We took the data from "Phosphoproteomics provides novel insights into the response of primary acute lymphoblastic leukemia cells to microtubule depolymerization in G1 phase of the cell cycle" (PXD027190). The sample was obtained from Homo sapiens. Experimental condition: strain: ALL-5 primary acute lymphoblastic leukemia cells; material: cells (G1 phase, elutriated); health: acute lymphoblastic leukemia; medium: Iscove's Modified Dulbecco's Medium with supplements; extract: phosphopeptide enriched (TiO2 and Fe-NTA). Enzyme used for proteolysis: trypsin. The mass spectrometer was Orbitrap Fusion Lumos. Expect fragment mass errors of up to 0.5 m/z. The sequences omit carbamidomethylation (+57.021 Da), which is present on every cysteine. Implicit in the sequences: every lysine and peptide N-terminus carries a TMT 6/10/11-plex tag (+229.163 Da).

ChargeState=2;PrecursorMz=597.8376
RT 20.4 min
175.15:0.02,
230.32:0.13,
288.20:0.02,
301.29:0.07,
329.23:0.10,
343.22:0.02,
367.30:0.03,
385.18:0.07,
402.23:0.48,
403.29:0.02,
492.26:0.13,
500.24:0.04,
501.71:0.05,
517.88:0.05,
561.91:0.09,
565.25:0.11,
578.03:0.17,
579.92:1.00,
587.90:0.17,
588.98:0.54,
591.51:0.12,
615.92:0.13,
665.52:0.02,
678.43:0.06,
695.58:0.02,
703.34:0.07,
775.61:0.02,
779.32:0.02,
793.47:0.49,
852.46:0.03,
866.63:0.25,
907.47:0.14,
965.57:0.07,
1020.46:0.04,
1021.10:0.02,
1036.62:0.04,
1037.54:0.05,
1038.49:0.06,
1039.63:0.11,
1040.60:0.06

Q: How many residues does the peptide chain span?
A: It contains 8 residues.

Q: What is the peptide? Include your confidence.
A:
- VYVSDNIR | 99%

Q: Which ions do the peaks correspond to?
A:
mz,ion
175.15,y1
288.20,y2
301.29,a1
329.23,b1
343.22,y6-H2O^2
385.18,y3-NH3
402.23,y3
403.29,y3 13C
492.26,b2
500.24,y4-NH3
588.98,precursor-H2O^2
591.51,b3
678.43,b4
703.34,y6
793.47,b5
866.63,y7
907.47,b6
1020.46,b7

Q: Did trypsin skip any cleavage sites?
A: The peptide contains none.

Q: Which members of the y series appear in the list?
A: y1, y2, y3, y6 and y7.

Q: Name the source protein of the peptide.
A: Nuclear pore membrane glycoprotein 210 (NUP210, Q8TEM1), residues 380 to 387.